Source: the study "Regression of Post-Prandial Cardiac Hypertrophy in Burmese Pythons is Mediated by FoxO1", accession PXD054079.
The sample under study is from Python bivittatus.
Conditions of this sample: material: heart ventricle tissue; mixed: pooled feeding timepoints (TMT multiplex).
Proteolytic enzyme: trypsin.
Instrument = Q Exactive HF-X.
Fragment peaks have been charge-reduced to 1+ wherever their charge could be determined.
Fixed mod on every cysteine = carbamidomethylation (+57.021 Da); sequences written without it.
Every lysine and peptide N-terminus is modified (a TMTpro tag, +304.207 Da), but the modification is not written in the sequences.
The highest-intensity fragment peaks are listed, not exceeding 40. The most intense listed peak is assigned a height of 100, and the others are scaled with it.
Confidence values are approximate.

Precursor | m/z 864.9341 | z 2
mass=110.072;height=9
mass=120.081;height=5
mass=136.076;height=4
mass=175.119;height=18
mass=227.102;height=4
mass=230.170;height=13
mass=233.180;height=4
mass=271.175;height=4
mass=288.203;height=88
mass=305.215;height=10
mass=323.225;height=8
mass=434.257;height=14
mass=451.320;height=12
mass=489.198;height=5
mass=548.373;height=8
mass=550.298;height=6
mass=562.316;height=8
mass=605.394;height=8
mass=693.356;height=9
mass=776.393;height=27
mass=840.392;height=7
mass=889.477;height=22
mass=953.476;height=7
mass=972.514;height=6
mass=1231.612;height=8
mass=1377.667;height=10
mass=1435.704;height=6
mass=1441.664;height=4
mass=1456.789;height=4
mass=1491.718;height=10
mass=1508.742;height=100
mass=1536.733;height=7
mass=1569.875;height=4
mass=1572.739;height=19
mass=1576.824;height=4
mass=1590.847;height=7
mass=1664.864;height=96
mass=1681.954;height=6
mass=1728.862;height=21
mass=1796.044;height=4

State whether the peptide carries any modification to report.
Yes, the following: oxidation on M4.

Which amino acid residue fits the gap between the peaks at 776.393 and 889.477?
Observed 113.084, residue mass 113.084, matched to leucine or isoleucine (L/I).

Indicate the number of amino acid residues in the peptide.
Residue count: 11.

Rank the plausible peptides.
EQMM[+15.9949]LPEFDLR [95%]

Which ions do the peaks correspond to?
m/z 175.119: y1
m/z 288.203: y2
m/z 550.298: y4
m/z 776.393: y6
m/z 889.477: y7
m/z 434.257: b1
m/z 562.316: b2
m/z 693.356: b3
m/z 840.392: b4
m/z 953.476: b5
m/z 1441.664: b9
m/z 271.175: y2-17
m/z 972.514: y8-64
m/z 1231.612: y10-64
m/z 1377.667: b9-64
m/z 1536.733: b10-18
m/z 1728.862: prec
m/z 489.198: int(PEFD)
m/z 120.081: imm F
m/z 305.215: cleaved tag

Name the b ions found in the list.
b1, b2, b3, b4, b5 and b9.

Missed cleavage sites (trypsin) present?
Missed sites: 0.